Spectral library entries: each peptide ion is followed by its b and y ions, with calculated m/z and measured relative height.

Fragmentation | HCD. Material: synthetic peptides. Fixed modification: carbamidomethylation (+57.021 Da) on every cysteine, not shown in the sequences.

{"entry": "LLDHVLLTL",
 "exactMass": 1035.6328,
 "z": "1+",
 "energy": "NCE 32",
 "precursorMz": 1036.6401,
 "peakList": [[233.15, 2, "y2"], [479.26, 53, "b4"], [578.33, 100, "b5"], [691.41, 73, "b6"], [695.45, 3, "y6"], [804.50, 29, "b7"], [905.55, 10, "b8"]]}

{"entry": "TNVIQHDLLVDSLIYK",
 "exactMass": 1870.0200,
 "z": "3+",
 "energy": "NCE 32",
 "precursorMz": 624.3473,
 "peakList": [[147.11, 19, "y1"], [216.10, 100, "b2"], [310.18, 60, "y2"], [315.17, 21, "b3"], [404.70, 13, "b7++"], [419.24, 2, "y7++"], [423.26, 19, "y3"], [428.25, 2, "b4"], [461.24, 5, "b8++"], [517.79, 3, "b9++"], [536.34, 5, "y4"], [556.31, 2, "b5"], [623.38, 30, "y5"], [658.37, 37, "y11++"], [693.37, 4, "b6"], [722.40, 6, "y12++"], [738.40, 68, "y6"], [778.94, 27, "y13++"], [808.39, 17, "b7"], [828.47, 43, "y14++"], [837.47, 69, "y7"], [885.49, 12, "y15++"], [921.48, 26, "b8"], [950.56, 30, "y8"], [1034.56, 15, "b9"], [1063.64, 15, "y9"], [1178.67, 17, "y10"], [1315.73, 16, "y11"], [1443.78, 2, "y12"]]}

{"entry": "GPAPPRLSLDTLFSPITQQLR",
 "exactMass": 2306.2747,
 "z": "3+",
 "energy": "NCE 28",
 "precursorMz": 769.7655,
 "peakList": [[155.08, 4, "b2"], [175.12, 6, "y1"], [288.20, 4, "y2"], [323.17, 6, "b4"], [379.73, 1, "y6++"], [416.26, 4, "y3"], [428.26, 64, "y7++"], [445.27, 3, "b9++"], [471.77, 29, "y8++"], [502.78, 13, "b10++"], [545.31, 10, "y9++"], [553.30, 49, "b11++"], [601.85, 7, "y10++"], [609.85, 53, "b12++"], [645.37, 21, "y5"], [683.38, 27, "b13++"], [726.90, 33, "b14++"], [758.45, 11, "y6"], [766.43, 3, "y13++"], [775.42, 3, "b15++"], [776.44, 3, "b8"], [831.96, 4, "b16++"], [855.50, 100, "y7"], [889.53, 2, "b9"], [942.54, 58, "y8"], [944.54, 6, "y16++"], [993.06, 4, "y17++"], [1004.55, 7, "b10"], [1077.11, 3, "y19++"], [1089.61, 36, "y9"], [1105.60, 18, "b11"], [1202.69, 2, "y10"], [1218.68, 22, "b12"], [1303.74, 2, "y11"], [1365.75, 9, "b13"], [1452.78, 6, "b14"]]}

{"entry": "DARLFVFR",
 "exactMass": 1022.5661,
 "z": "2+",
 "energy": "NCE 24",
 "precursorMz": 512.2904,
 "peakList": [[175.12, 7, "y1"], [187.07, 1, "b2"], [322.19, 1, "y2"], [343.17, 2, "b3"], [419.26, 2, "y6++"], [421.26, 1, "y3"], [454.78, 100, "y7++"], [456.26, 1, "b4"], [568.32, 3, "y4"], [603.32, 1, "b5"], [681.41, 4, "y5"], [702.39, 4, "b6"], [849.46, 5, "b7"]]}

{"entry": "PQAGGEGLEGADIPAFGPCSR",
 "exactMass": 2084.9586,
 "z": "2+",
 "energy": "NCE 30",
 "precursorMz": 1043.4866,
 "peakList": [[175.12, 3, "y1"], [226.12, 34, "b2"], [262.15, 2, "y2"], [297.16, 20, "b3"], [354.18, 6, "b4"], [411.20, 4, "b5"], [422.18, 1, "y3"], [519.23, 9, "y4"], [540.24, 14, "b6"], [576.26, 30, "y5"], [597.26, 4, "b7"], [710.35, 8, "b8"], [723.32, 14, "y6"], [794.36, 6, "y7"], [839.39, 11, "b9"], [891.41, 100, "y8"], [896.41, 2, "b10"], [930.93, 1, "y19++"], [967.45, 4, "b11"], [994.96, 1, "y20++"], [1004.50, 33, "y9"], [1082.47, 20, "b12"], [1119.53, 13, "y10"], [1190.56, 7, "y11"], [1195.56, 15, "b13"], [1247.58, 30, "y12"], [1363.65, 2, "b15"], [1376.63, 19, "y13"], [1489.71, 5, "y14"], [1510.72, 2, "b16"], [1546.73, 16, "y15"], [1567.74, 1, "b17"], [1675.77, 3, "y16"], [1732.80, 3, "y17"], [1789.82, 7, "y18"], [1860.85, 7, "y19"]]}

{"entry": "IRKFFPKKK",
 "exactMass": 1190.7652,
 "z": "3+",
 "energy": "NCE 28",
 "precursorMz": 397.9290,
 "peakList": [[147.11, 33, "y1"], [250.68, 46, "y4++"], [273.18, 27, "b4++"], [275.21, 31, "y2"], [346.72, 50, "b5++"], [395.24, 16, "b6++"], [403.30, 23, "y3"], [459.29, 43, "b7++"], [500.36, 100, "y4"], [523.34, 34, "b8++"], [545.36, 27, "b4"], [692.42, 37, "b5"], [917.57, 28, "b7"]]}

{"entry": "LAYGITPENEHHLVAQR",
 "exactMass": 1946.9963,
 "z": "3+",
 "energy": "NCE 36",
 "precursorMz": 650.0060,
 "peakList": [[175.12, 18, "y1"], [185.13, 25, "b2"], [303.18, 9, "y2"], [348.19, 2, "b3"], [362.22, 4, "y6++"], [374.21, 30, "y3"], [405.21, 9, "b4"], [430.75, 11, "y7++"], [473.28, 28, "y4"], [495.27, 2, "y8++"], [552.29, 18, "y9++"], [586.37, 37, "y5"], [616.81, 11, "y10++"], [665.34, 100, "y11++"], [715.86, 37, "y12++"], [723.43, 53, "y6"], [772.40, 2, "y13++"], [800.91, 9, "y14++"], [860.48, 33, "y7"], [882.44, 3, "y15++"], [989.53, 10, "y8"], [1103.57, 13, "y9"], [1232.61, 7, "y10"], [1329.67, 30, "y11"], [1430.71, 3, "y12"]]}

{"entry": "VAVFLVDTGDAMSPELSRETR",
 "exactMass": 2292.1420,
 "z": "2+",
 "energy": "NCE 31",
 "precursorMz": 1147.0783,
 "peakList": [[171.11, 5, "b2"], [175.12, 8, "y1"], [270.18, 10, "b3"], [276.17, 17, "y2"], [405.21, 2, "y3"], [417.25, 7, "b4"], [530.33, 14, "b5"], [629.40, 4, "b6"], [638.82, 51, "y11++"], [648.34, 2, "y5"], [724.84, 2, "y13++"], [761.43, 5, "y6"], [775.37, 100, "y14++"], [832.88, 4, "y15++"], [882.42, 3, "y16++"], [938.96, 3, "y17++"], [987.52, 5, "y8"], [1012.49, 7, "y18++"], [1017.53, 5, "b10"], [1062.03, 3, "y19++"], [1097.54, 5, "y20++"], [1276.63, 19, "y11"], [1532.73, 4, "b15"], [1549.73, 3, "y14"]]}

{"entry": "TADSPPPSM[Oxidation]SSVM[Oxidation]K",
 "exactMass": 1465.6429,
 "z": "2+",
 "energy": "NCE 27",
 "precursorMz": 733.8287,
 "peakList": [[173.09, 12, "b2"], [288.12, 7, "b3"], [375.15, 19, "b4"], [472.20, 7, "b5"], [498.23, 6, "y9++"], [546.76, 100, "y10++"], [590.27, 10, "y11++"], [898.40, 12, "y8"], [995.45, 39, "y9"], [1092.51, 32, "y10"], [1179.54, 7, "y11"]]}

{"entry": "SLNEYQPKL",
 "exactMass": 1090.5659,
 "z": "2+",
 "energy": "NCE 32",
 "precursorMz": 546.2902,
 "peakList": [[132.10, 5, "y1"], [201.12, 29, "b2"], [260.20, 16, "y2"], [315.17, 6, "b3"], [357.25, 100, "y3"], [389.21, 1, "y6++"], [444.21, 6, "b4"], [485.31, 7, "y4"], [607.27, 2, "b5"], [648.37, 24, "y5"], [777.41, 18, "y6"], [891.46, 72, "y7"]]}

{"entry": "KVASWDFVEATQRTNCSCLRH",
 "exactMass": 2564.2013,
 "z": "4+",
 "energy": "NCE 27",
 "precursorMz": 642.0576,
 "peakList": [[156.08, 9, "y1"], [299.21, 2, "b3"], [417.71, 4, "b7++"], [425.26, 2, "y3"], [467.25, 3, "b8++"], [478.22, 2, "y11+++"], [501.90, 5, "y12+++"], [531.77, 3, "b9++"], [544.92, 7, "y13+++"], [572.32, 1, "b5"], [577.94, 5, "y14+++"], [578.63, 2, "b15+++"], [585.29, 3, "y4"], [602.28, 5, "y9++"], [626.96, 3, "y15+++"], [666.31, 10, "y10++"], [672.32, 3, "y5"], [687.35, 27, "b6"], [716.83, 30, "y11++"], [752.35, 46, "y12++"], [780.02, 2, "y19+++"], [804.05, 2, "b20+++"], [816.87, 100, "y13++"], [832.36, 2, "y6"], [834.41, 38, "b7"], [866.40, 21, "y14++"], [933.48, 11, "b8"], [939.94, 6, "y15++"], [997.45, 5, "y16++"], [1062.53, 3, "b9"]]}